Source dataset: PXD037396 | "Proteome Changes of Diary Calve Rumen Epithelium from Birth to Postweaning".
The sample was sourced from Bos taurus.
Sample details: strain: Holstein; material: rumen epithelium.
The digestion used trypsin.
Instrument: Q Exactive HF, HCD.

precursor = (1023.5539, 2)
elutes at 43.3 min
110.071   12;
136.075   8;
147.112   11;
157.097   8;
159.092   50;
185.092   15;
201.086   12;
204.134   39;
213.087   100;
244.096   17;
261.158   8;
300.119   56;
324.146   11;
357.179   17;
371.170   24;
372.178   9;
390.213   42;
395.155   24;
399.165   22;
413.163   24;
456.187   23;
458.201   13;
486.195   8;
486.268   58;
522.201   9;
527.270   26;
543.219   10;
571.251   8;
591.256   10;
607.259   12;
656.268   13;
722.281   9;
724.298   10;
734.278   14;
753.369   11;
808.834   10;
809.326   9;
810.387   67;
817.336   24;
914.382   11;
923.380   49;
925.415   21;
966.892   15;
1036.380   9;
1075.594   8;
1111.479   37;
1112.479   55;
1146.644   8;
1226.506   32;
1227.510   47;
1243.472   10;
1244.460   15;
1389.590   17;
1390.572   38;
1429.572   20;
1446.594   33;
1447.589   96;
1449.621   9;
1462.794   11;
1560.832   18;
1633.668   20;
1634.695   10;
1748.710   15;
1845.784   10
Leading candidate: DQLIQNLLKEEHVPQNK
ID confidence: high
Precursor mass error: +1.3 ppm
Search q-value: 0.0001
Precursor neutral mass: 2045.093 Da
Order not shown by the fragments: D1-Q2, I4-V13, P14-Q15
Annotation: immonium H at 110.07 | y1 at 147.11 | b2 at 244.10 | y2 at 261.16 | b3 at 357.18 | y4 at 486.27 | b13 at 1560.83